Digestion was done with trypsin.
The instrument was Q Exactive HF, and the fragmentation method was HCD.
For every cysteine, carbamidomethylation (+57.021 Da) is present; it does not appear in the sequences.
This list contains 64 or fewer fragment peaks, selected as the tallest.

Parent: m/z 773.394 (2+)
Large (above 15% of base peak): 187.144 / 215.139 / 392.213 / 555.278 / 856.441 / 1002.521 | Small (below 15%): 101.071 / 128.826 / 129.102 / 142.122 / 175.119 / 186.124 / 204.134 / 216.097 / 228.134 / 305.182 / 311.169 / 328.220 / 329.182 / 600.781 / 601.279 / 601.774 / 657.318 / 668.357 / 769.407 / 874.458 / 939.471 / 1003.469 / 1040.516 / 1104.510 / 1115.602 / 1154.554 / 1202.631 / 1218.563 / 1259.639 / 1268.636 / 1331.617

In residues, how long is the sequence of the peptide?
Its length is 14 residues.

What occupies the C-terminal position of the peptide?
K = lysine.

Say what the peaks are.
{"y2": 204.134, "y3": 305.182, "y4": 392.213, "y5": 555.278, "y6": 668.357, "y7": 769.407, "y8": 856.441, "y9": 1003.469, "y10": 1104.510, "y11": 1218.563, "b2": 215.139, "b3": 328.220, "b10": 1154.554, "y1-H2O": 129.102, "y2-H2O": 186.124, "y9-CH4SO": 939.471, "y10-CH4SO": 1040.516, "y11-H2O^2": 600.781, "y11-NH3^2": 601.279, "y12-H2O^2": 657.318, "a2": 187.144, "int. NT": 216.097, "int. LN": 228.134, "int. LNT-H2O": 311.169, "int. LNT": 329.182}

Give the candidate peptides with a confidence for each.
TILNTM[+15.9949]STIYSTGK, probability 0.99

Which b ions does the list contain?
b2, b3 and b10.

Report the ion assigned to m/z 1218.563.
m/z 1218.563 is identified as y11, representing the last 11 residues (NTMSTIYSTGK), charge 1+.

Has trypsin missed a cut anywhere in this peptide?
No missed cleavages.